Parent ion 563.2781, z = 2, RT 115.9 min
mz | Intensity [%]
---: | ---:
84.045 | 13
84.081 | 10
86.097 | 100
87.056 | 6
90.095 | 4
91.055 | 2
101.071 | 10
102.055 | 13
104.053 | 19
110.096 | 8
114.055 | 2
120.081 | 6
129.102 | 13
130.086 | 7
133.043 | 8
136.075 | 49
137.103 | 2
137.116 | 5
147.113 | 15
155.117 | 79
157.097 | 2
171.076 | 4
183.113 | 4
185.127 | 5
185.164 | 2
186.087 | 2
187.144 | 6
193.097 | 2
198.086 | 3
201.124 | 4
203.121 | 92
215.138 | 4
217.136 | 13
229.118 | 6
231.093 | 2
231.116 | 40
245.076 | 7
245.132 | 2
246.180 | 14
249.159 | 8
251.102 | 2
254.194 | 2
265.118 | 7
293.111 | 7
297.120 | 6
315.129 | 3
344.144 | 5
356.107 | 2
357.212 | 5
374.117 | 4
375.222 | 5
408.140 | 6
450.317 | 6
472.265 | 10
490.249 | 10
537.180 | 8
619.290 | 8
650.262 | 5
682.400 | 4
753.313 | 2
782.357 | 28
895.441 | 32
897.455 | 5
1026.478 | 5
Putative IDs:
* VMIYQ(+0.98)DEVK [99%]
Elemental formula: C50H80N10O17S
Calculated monoisotopic mass: 1124.5424 Da
Error: -0.6 ppm
Explained intensity: 71%
Source protein: Caveolae-associated protein 1 (CAVIN1, Q6NZI2)
Protein positions: 153-161
Species: Homo sapiens
Neutral mass: 1124.542 Da
Order taken from the database: none
Assigned peaks: 84.05 is imm(E-H2O), 84.08 is imm(K-NH3), 86.10 is imm(L/I), 102.06 is imm(E), 104.05 is imm(M), 129.10 is y1-H2O, 130.09 is y1-NH3, 136.08 is imm(Y), 147.11 is y1, 201.12 is int(EV-CO), 203.12 is a2, 217.14 is int(MI-CO), 229.12 is int(EV), 231.12 is b2, 245.08 is int(Q(+0.98)D), 245.13 is int(MI), 246.18 is y2, 265.12 is int(YQ(+0.98)-CO), 293.11 is int(YQ(+0.98)), 344.14 is int(DEV), 356.11 is int(Q(+0.98)DE-H2O), 357.21 is y3-H2O, 374.12 is int(Q(+0.98)DE), 375.22 is y3, 408.14 is int(YQ(+0.98)D), 490.25 is y4, 537.18 is int(YQ(+0.98)DE), 619.29 is y5, 782.36 is y6, 895.44 is y7, 1026.48 is y8

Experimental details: The sample was sourced from Homo sapiens. Conditions of this sample: material: eutopic endometrial stromal cells; clinical group: control (no endometriosis); method: SILAC spike-in standard, Q Exactive LC-MS/MS. The enzyme used for digestion was trypsin. Frag. method: HCD.